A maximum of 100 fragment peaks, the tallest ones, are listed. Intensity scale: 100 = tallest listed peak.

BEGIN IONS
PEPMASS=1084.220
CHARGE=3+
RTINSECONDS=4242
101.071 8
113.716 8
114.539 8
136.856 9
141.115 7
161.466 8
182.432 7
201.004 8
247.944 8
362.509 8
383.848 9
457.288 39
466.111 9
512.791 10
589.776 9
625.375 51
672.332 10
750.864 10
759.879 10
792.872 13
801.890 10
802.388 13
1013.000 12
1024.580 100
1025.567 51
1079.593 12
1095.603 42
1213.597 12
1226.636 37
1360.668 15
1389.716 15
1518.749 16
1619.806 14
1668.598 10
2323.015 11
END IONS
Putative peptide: RLAGINPC(+57.02)TETFTGTLQYMAPEIIDKGPR via the M+1 peak
How sure: likely
Close rivals: RLAGINPC(+57.02)TETFTGTLQ(+0.98)YMAPEIIDKGPR (unlikely)
Organism: Homo sapiens
Peaks accounted for (best match):
101.071 → imm. Q
457.288 → y(4)+
512.791 → y(9)++
625.375 → b(6)+
672.332 → b(12)-NH3++
750.864 → b(14)-H2O++
759.879 → b(14)++
801.890 → b(15)-NH3++
802.388 → b(15)-NH3++ isotope
1024.580 → y(9)+
1095.603 → y(10)+
1213.597 → b(11)+
1226.636 → y(11)+
1360.668 → b(12)+
1389.716 → y(12)+
1518.749 → b(14)+
1619.806 → b(15)+

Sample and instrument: Species: Homo sapiens. Sample conditions: tag: HA. The proteins had been digested by trypsin. Fragmentation = HCD.